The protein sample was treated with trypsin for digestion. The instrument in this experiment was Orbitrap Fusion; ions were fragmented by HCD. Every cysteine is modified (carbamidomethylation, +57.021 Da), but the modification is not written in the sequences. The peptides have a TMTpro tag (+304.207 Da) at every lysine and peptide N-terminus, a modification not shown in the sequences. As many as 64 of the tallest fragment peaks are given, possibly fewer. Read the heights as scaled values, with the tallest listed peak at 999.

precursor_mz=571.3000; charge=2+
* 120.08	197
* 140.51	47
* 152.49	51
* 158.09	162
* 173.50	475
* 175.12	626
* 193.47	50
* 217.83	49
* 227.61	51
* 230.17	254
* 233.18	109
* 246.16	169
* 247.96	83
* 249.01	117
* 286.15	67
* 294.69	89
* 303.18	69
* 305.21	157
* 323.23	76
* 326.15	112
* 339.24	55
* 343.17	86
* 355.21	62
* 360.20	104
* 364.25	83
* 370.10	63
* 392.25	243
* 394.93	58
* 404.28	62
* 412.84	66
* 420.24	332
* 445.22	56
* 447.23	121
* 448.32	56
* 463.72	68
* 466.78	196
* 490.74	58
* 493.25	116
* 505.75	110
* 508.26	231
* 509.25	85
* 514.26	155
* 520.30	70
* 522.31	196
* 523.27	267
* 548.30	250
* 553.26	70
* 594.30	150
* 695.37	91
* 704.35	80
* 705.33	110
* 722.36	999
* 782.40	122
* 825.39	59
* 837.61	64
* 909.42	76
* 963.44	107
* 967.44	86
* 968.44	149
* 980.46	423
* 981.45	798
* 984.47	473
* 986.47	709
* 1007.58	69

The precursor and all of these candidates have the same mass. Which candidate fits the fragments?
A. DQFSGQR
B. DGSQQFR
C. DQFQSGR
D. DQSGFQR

DQFSGQR, labeled A.

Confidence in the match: very strong, 99%
Assigned peaks:
mz,ion
120.08,imm. F
158.09,y1-NH3
175.12,y1
286.15,y2-NH3
303.18,y2
305.21,intact tag
343.17,y3-NH3
360.20,y3
392.25,a1
420.24,b1
447.23,y4
520.30,a2
548.30,b2
594.30,y5
695.37,b3
704.35,y6-H2O
705.33,y6-NH3
722.36,y6
782.40,b4